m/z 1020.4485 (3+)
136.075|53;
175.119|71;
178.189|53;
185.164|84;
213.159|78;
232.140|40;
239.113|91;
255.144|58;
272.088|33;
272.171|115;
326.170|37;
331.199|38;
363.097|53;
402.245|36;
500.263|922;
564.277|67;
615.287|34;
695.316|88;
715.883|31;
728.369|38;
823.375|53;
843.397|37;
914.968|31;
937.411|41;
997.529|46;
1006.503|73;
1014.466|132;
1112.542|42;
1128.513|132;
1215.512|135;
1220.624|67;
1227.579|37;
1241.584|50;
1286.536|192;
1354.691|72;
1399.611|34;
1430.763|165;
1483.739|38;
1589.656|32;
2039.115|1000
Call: THPDLMQNYDALASC[Carbamidomethyl]DVNGNDLDPMPR, probability 0.99
Modifications: carbamidomethylation on C15; Mass error: +0.6 ppm; Observed mass: 3058.324 Da; Order taken from the database: T1-H2, P3-L5, Y9-D10, S14-D16, G19-N20, P24-M25
What each peak is: immonium Y at 136.075 | y1 at 175.119 | b2 at 239.113 | y2-NH3 at 255.144 | y2 at 272.171 | int(PDL) at 326.170 | int(SC[Carbamidomethyl]D) at 363.097 | y4 at 500.263 | b5 at 564.277 | y5 at 615.287 | b6 at 695.316 | y6 at 728.369 | b7 at 823.375 | y7 at 843.397 | b8 at 937.411 | y9 at 1014.466 | y10 at 1128.513 | b10 at 1215.512 | y11 at 1227.579 | b11 at 1286.536 | b12 at 1399.611 | y14 at 1589.656

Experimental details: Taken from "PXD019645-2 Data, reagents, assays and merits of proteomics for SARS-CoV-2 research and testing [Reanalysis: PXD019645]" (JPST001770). Proteolysis was carried out with trypsin. The data come from Orbitrap Fusion Lumos.